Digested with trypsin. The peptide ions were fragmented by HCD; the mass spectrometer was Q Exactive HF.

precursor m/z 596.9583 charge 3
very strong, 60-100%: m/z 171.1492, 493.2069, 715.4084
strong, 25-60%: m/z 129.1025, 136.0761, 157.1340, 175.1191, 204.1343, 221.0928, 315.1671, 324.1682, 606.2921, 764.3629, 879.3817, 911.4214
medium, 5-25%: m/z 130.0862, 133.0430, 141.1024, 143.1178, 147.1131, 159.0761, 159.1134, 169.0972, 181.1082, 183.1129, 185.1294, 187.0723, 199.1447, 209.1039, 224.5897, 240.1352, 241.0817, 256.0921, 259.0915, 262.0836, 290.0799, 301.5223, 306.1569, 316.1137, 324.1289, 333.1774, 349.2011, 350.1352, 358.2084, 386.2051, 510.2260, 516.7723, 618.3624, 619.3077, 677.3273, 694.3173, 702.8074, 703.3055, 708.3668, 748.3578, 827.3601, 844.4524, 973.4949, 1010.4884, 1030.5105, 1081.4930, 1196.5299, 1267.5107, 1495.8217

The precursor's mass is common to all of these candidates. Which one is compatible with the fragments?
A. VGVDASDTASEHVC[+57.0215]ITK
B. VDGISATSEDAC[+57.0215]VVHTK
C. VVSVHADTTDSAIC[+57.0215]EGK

Candidate C, VVSVHADTTDSAIC[+57.0215]EGK.

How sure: 0.90
Peak assignments: 147.1131 y1+, 204.1343 y2+, 333.1774 y3+, 493.2069 y4+, 606.2921 y5+, 677.3273 y6+, 764.3629 y7+, 879.3817 y8+, 1081.4930 y10+, 702.8074 y13++, 199.1447 b2+, 708.3668 b7+, 129.1025 y1-H2O+, 130.0862 y1-NH3+, 315.1671 y3-H2O+, 171.1492 a2+, 306.1569 int. SVH-H2O, 324.1289 int. HAD, 324.1682 int. SVH, 133.0430 immonium C(cam), 703.3055 y13++ iso1